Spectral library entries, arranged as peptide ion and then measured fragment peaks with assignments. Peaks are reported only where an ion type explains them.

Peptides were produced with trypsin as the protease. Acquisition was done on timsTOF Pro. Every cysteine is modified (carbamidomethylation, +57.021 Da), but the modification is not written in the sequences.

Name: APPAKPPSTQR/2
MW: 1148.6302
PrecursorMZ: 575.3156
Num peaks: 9
266.149 5 b3
297.189 8 int PAK
394.242 10 int PPAK
407.227 5 y7++
491.275 5 y9++
539.799 15 y10++
685.353 100 y6
813.453 6 y7
981.540 29 y9
Certainty: very high